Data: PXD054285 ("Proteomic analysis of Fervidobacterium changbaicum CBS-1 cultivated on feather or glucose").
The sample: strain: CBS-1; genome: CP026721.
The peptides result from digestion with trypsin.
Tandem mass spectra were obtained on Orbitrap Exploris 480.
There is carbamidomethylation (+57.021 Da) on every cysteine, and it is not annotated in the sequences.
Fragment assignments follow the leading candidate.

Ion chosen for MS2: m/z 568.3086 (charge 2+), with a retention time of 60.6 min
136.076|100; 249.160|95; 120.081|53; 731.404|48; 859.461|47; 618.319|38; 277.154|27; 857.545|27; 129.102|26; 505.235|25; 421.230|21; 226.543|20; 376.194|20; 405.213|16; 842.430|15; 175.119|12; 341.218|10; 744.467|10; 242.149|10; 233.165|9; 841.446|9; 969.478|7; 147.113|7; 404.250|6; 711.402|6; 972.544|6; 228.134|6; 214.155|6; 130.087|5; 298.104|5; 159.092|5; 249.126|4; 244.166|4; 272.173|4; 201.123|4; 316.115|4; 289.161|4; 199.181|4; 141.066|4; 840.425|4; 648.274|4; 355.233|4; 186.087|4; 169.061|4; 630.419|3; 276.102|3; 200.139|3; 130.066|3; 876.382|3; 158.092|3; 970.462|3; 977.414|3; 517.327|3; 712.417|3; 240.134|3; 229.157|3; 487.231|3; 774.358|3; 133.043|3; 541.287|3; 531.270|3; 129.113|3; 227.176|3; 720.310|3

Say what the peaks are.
{"175.119": "y1", "289.161": "y3", "376.194": "y4", "505.235": "y5", "618.319": "y6", "731.404": "y7", "859.461": "y8", "972.544": "y9", "277.154": "b2", "405.213": "b3", "158.092": "y1-NH3", "841.446": "y8-H2O", "842.430": "y8-NH3", "421.230": "y8-H2O++", "249.160": "a2", "199.181": "LL-CO internal", "214.155": "LQ-CO internal", "227.176": "LL internal", "242.149": "LQ internal", "355.233": "LQL internal", "129.113": "R immonium", "136.076": "Y immonium"}

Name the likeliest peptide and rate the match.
{"YLQLLESGGR": 0.99}

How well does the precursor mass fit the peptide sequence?
The theoretical value, m/z 568.3089, yields a relative error of -0.6 ppm.

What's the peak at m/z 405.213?
For m/z 405.213, the assignment is b3: the first 3 residues (YLQ), charge 1+.